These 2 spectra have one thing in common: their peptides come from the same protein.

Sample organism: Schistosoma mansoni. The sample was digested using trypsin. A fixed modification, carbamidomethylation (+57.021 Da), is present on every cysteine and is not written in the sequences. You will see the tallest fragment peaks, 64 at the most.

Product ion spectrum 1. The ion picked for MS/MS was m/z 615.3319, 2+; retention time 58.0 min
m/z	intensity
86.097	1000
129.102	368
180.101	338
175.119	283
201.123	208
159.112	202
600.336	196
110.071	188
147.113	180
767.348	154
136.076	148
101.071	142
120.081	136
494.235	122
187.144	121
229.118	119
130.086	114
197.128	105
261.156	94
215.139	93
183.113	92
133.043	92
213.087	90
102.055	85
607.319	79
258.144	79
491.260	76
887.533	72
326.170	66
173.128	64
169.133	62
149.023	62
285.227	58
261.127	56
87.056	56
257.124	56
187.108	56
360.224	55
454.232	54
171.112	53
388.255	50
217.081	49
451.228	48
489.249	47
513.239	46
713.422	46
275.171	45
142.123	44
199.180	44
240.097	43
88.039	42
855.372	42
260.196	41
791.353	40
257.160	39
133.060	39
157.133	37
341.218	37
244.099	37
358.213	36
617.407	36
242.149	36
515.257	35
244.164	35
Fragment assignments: 147.113 y1 +K; 275.171 y2 +Q; 388.255 y3 +I; 600.336 y5 +PD; 713.422 y6 +L; 261.127 b2 +LM[+15.9949]; 129.102 y1-H2O; 130.086 y1-NH3; 257.160 y2-H2O; 258.144 y2-NH3; 197.128 b2-CH4SO; 326.170 internal LPD; 454.232 internal QLPD; 86.097 imm(L/I); 88.039 imm(D); 101.071 imm(Q)
Top hit: LM[+15.9949]QQLPDIQK [confident]

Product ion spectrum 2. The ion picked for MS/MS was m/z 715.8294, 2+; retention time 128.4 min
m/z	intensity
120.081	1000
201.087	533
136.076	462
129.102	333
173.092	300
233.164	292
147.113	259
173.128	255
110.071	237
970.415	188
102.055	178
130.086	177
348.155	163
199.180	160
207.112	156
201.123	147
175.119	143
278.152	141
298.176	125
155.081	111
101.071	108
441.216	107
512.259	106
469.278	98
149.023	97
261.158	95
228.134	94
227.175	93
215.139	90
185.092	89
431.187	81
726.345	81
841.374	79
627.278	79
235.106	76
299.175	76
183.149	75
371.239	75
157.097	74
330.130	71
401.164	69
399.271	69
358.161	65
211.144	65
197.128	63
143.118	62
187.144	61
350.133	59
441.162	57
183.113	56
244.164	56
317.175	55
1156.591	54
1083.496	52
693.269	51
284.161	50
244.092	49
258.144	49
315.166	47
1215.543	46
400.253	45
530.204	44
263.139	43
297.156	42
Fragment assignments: 147.113 y1 +K; 278.152 y2 +M; 441.216 y3 +Y; 512.259 y4 +A; 627.278 y5 +D; 726.345 y6 +V; 841.374 y7 +D; 970.415 y8 +E; 1083.496 y9 +I; 201.087 b2 +AE; 348.155 b3 +F; 129.102 y1-H2O; 130.086 y1-NH3; 173.092 a2; 207.112 internal AY-CO; 233.164 internal FI-CO; 235.106 internal AY; 261.158 internal FI; 330.130 internal DVD; 350.133 internal DAY; 358.161 internal IED; 401.164 internal DVDA; 102.055 imm(E); 120.081 imm(F); 136.076 imm(Y)
Top hit: AEFIEDVDAYMK [confident]

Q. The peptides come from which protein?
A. Prefoldin subunit 3 (G4VDV2).

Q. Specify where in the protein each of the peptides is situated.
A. AEFIEDVDAYMK (21-32), LMQQLPDIQK (67-76).

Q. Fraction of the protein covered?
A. The peptides include 22 of the 187 residues of the protein (12%).